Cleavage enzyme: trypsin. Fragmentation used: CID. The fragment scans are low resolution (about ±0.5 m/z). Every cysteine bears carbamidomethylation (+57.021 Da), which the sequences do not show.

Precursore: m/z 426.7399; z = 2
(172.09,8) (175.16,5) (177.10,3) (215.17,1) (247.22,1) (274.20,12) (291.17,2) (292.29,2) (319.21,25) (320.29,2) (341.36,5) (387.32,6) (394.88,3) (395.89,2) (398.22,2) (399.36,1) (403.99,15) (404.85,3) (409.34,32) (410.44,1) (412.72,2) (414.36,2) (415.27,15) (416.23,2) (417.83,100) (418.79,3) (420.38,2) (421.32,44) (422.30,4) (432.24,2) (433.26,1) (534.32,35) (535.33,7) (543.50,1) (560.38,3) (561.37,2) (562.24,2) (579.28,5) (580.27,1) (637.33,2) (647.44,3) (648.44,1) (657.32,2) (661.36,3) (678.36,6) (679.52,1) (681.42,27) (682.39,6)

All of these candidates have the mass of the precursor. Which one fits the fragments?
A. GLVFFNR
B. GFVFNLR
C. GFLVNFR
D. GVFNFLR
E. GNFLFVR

Option E.

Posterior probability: 99%
Assignments: {"172.09": "b2", "175.16": "y1", "274.20": "y2", "291.17": "a3", "319.21": "b3", "341.36": "y5++", "415.27": "b4-NH3", "416.23": "b4-NH3 isotope", "417.83": "p-H2O++", "421.32": "y3", "422.30": "y3 isotope", "534.32": "y4", "535.33": "y4 isotope", "562.24": "b5-NH3", "579.28": "b5", "580.27": "b5 isotope", "661.36": "b6-NH3", "678.36": "b6", "679.52": "b6 isotope", "681.42": "y5", "682.39": "y5 isotope"}